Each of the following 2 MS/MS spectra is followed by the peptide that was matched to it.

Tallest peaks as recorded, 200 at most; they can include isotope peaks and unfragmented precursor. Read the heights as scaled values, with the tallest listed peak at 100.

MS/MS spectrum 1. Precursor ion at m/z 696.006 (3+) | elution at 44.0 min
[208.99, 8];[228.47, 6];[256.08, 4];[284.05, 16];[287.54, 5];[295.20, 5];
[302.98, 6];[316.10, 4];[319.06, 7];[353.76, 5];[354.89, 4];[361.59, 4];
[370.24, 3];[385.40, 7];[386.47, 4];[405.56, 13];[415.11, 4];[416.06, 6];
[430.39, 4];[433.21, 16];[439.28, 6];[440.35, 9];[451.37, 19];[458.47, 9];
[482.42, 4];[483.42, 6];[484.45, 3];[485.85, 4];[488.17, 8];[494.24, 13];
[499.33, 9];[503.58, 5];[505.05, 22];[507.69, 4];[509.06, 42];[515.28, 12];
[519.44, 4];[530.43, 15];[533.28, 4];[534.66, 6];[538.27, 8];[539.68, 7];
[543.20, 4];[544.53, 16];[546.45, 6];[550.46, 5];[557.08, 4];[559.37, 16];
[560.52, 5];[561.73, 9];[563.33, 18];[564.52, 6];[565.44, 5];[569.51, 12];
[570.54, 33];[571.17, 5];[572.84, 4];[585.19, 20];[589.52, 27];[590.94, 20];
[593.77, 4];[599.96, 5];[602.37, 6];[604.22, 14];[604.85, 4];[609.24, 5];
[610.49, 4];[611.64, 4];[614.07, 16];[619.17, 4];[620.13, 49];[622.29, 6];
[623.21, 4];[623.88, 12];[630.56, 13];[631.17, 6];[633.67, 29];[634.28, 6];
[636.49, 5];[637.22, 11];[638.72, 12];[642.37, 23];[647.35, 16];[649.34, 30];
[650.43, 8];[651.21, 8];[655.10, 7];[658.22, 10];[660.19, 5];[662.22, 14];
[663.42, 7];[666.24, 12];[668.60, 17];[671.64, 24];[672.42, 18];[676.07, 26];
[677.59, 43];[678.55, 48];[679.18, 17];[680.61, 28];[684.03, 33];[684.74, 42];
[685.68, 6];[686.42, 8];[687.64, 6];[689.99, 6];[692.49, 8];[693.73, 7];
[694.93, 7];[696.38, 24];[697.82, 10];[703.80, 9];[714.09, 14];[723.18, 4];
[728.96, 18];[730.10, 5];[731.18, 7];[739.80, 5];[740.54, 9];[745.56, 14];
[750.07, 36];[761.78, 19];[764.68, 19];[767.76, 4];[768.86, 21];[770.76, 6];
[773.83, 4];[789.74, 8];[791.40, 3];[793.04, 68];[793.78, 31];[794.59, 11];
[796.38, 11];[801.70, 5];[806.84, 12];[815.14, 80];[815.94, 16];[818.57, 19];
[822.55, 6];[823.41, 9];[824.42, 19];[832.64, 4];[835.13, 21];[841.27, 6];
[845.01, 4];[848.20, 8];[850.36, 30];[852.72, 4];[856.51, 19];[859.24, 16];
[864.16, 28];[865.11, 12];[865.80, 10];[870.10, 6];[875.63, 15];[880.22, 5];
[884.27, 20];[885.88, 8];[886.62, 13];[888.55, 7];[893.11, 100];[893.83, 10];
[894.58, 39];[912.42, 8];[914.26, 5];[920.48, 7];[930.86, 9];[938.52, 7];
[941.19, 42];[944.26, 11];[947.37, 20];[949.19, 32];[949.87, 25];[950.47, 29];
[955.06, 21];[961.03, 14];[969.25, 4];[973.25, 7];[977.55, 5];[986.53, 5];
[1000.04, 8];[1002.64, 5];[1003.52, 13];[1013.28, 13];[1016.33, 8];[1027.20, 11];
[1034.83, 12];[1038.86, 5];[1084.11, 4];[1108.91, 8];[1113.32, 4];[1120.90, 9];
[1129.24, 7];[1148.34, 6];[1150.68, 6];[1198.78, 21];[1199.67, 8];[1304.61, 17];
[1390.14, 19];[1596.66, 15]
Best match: STIGVMVTASHNPEEDN(+0.98)GVK, probability 95%
Intensity explained: 16%
Observed mass: 2084.996 Da
Peak labels: 533.28 -> y5+, 662.22 -> y6+, 791.40 -> y7+, 570.54 -> y10++, 614.07 -> y11++, 649.34 -> y12++, 815.14 -> y15++, 893.11 -> y17++, 949.19 -> y18++, 1000.04 -> y19++, 947.37 -> b10+, 1198.78 -> b12+, 835.13 -> b16++, 515.28 -> y5-H2O+, 440.35 -> b5-H2O+, 1199.67 -> b12+ isotope

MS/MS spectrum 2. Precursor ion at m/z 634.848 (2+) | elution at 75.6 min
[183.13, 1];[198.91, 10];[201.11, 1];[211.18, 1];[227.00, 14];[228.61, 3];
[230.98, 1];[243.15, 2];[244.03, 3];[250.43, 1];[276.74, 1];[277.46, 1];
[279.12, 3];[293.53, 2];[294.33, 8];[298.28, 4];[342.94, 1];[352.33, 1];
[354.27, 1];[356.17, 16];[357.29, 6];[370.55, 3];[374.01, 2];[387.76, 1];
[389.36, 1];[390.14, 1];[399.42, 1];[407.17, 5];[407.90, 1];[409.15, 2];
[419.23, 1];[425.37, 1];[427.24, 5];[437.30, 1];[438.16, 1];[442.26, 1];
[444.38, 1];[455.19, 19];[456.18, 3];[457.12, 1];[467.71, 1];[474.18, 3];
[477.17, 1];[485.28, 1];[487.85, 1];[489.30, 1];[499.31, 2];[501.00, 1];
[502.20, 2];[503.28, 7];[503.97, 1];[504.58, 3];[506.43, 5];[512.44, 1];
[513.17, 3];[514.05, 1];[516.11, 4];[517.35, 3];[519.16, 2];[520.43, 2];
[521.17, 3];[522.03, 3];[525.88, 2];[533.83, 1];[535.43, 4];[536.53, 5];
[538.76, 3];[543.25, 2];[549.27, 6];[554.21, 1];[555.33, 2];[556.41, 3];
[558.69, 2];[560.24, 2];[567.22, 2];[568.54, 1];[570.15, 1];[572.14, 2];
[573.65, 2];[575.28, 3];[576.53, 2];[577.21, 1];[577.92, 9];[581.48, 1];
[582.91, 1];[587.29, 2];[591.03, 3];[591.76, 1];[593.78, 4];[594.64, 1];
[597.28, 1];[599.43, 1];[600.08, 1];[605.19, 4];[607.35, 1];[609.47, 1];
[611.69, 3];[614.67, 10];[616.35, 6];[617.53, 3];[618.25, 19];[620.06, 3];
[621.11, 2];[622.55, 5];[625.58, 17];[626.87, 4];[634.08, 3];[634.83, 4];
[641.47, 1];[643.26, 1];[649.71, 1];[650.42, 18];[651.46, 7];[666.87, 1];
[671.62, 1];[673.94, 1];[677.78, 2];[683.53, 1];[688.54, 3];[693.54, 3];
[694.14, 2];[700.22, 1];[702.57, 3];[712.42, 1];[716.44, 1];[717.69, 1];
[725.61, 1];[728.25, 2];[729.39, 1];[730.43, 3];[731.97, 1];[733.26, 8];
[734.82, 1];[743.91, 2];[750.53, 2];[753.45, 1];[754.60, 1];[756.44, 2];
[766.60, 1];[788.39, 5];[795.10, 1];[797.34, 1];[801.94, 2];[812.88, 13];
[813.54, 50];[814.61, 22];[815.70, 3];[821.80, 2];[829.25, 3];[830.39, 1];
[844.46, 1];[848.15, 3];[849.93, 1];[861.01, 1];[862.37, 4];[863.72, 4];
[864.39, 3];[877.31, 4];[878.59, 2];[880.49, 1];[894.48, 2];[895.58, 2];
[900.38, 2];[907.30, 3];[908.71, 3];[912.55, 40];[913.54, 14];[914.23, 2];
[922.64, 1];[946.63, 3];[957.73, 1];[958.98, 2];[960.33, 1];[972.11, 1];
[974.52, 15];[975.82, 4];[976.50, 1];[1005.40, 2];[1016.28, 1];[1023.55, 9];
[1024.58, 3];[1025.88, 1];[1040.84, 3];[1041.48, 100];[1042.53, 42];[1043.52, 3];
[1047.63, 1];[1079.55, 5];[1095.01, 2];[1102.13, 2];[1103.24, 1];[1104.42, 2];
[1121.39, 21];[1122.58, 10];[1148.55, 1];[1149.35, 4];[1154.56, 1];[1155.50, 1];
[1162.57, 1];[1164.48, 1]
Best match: LLEVYDQLFK with an M+1 precursor, probability 90%
Intensity explained: 56%
Observed mass: 1267.681 Da (M+1 peak)
Peak labels: 294.33 -> y2+, 650.42 -> y5+, 813.54 -> y6+, 912.55 -> y7+, 1041.48 -> y8+, 577.92 -> y9++, 227.00 -> b2+, 356.17 -> b3+, 455.19 -> b4+, 618.25 -> b5+, 733.26 -> b6+, 974.52 -> b8+, 1121.39 -> b9+, 1023.55 -> y8-H2O+, 198.91 -> a2+, 427.24 -> a4+, 625.58 -> p-H2O++, 456.18 -> b4+ isotope, 651.46 -> y5+ isotope, 814.61 -> y6+ isotope, 913.54 -> y7+ isotope, 1042.53 -> y8+ isotope, 1122.58 -> b9+ isotope

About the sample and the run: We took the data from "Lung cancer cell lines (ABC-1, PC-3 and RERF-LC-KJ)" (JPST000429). The sample under study is from Homo sapiens. Digest: trypsin. For these measurements the instrument was LTQ Orbitrap and fragmentation was done by CID. MS2 resolution: low (0.5 m/z tolerance).